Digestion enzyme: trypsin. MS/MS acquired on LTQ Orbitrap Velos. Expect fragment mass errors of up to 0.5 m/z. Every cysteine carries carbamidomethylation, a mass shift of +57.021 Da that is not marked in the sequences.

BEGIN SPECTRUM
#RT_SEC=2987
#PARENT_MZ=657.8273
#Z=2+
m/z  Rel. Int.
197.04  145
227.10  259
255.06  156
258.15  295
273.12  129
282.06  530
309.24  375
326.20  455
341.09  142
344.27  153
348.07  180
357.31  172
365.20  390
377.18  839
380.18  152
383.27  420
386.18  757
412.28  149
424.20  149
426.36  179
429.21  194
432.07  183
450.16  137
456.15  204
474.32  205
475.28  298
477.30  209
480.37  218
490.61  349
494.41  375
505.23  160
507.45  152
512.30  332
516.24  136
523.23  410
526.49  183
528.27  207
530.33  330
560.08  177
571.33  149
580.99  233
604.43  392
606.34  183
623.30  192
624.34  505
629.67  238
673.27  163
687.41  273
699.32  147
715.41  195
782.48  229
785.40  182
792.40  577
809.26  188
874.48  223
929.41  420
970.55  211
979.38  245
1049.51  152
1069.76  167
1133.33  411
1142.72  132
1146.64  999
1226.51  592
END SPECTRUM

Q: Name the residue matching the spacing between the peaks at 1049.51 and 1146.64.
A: The separation is 97.13, consistent with proline (P) at residue mass 97.05.

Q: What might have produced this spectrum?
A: APPASVYQDPNR
Probability correct: 98%
Could also be: none

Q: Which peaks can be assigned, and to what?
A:
309.24 → a4
386.18 → y3
424.20 → b5
505.23 → b6-H2O
523.23 → b6
792.40 → y6
929.41 → b9
1049.51 → y9
1146.64 → y10

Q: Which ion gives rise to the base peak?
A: That's y10 at m/z 1146.64, in other words the last 10 residues (PASVYQDPNR), charge 1+.